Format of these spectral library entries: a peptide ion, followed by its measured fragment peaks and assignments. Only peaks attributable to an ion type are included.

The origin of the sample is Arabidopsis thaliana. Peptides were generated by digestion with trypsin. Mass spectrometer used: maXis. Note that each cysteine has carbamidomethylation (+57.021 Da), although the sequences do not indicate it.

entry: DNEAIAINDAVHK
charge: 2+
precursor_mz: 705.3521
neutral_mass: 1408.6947
moz: [213.047,230.074,284.170,342.094,359.119,412.143,430.157,543.237,683.349,796.429,867.466,980.545,1051.585]
height: [160,384,163,249,759,140,658,206,262,335,999,179,238]
ann: ["b2-NH3","b2","y2","b3-NH3","b3","b4-H2O","b4","b5","y6","y7","y8","y9","y10"]
Estimated probability: 99%

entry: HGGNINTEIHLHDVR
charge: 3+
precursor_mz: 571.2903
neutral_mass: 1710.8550
moz: [274.185,389.212,479.229,500.767,526.271,639.358,694.323,719.849,776.411,823.364,889.493]
height: [999,429,838,410,631,739,370,273,352,572,238]
ann: ["y2","y3","b5","y8-H2O^2","y4","y5","b7","b13^2","y6","b8","y7"]
Estimated probability: 99%

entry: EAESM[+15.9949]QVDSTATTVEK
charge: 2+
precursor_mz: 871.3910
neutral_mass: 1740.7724
moz: [276.153,343.160,363.135,476.271,492.173,546.189,648.356,674.247,692.256,706.831,749.401,774.304,791.329,836.438,862.876,951.463,1050.531,1161.564,1178.599,1325.618]
height: [87,79,126,139,103,88,196,115,145,166,136,125,132,205,163,999,328,83,122,126]
ann: ["y2","int(QVD)","int(SM[+15.9949]Q)","y4","int(ESM[+15.9949]Q)","b5-H2O","y6","b6-H2O","b6","y13^2","y7","b7-NH3","b7","y8","precursor-NH3^2","y9","y10","y11-NH3","y11","y12"]
Estimated probability: 99%

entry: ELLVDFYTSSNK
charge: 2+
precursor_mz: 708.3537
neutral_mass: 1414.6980
moz: [215.136,243.134,338.205,348.189,435.218,536.262,699.331,961.426]
height: [209,223,313,248,235,209,372,999]
ann: ["a2","b2","b3-H2O","y3","y4","y5","y6","y8"]
Estimated probability: 98%